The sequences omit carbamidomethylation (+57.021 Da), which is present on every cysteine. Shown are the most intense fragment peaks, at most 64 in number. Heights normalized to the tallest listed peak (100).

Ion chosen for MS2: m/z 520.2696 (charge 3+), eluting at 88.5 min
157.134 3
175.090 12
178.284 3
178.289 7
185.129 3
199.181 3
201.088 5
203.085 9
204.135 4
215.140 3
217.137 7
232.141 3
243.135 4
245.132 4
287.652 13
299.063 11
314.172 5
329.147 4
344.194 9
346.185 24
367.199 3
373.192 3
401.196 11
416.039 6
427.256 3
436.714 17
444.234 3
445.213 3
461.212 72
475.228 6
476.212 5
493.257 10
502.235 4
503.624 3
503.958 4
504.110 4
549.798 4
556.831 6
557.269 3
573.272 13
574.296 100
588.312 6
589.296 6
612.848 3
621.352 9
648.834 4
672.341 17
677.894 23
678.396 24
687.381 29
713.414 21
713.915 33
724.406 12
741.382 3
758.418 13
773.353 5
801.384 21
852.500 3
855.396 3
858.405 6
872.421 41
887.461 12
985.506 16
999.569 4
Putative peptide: not identified

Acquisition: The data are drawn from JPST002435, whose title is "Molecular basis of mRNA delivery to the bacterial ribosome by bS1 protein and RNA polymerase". In terms of species, the sample is from Escherichia coli. The sample: fraction: peptide SEC fraction 10. Enzyme used for proteolysis: trypsin. Spectra were recorded on Orbitrap Fusion Lumos using HCD fragmentation.